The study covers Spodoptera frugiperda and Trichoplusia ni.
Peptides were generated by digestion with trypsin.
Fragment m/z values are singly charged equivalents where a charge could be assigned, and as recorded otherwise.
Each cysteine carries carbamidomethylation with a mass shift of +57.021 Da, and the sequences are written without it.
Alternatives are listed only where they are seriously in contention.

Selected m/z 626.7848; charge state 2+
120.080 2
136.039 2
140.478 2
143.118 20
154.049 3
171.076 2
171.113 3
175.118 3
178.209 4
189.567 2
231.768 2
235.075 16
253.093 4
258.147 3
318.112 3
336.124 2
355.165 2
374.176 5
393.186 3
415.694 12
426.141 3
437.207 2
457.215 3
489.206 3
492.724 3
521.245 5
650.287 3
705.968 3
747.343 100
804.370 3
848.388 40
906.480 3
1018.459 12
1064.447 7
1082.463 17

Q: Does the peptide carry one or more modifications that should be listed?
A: Yes, the peptide carries oxidation on M4 and dioxidation on W9.

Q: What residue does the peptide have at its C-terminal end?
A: R, that is, arginine.

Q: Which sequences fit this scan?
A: GISM(+15.99)TPEQW(+31.99)R
How sure: 90%

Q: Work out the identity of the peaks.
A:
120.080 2 none
136.039 2 none
140.478 2 none
143.118 20 a2
154.049 3 none
171.076 2 none
171.113 3 b2
175.118 3 y1
178.209 4 none
189.567 2 none
231.768 2 none
235.075 16 int SM(+15.99)
253.093 4 none
258.147 3 b3
318.112 3 int SM(+15.99)T-H2O
336.124 2 int SM(+15.99)T
355.165 2 none
374.176 5 y5²⁺
393.186 3 y2
415.694 12 y6-H2O²⁺
426.141 3 none
437.207 2 none
457.215 3 none
489.206 3 y7-H2O²⁺
492.724 3 none
521.245 5 y3
650.287 3 y4
705.968 3 none
747.343 100 y5
804.370 3 none
848.388 40 y6
906.480 3 none
1018.459 12 y8-CH4SO
1064.447 7 y8-H2O
1082.463 17 y8

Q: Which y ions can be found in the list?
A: y1, y2, y3, y4, y5, y6 and y8.

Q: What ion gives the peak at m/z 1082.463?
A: m/z 1082.463 is y8: the last 8 residues (SMTPEQWR), charge 1+.

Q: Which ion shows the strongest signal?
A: m/z 747.343, ion y5, the last 5 residues (PEQWR), charge 1+.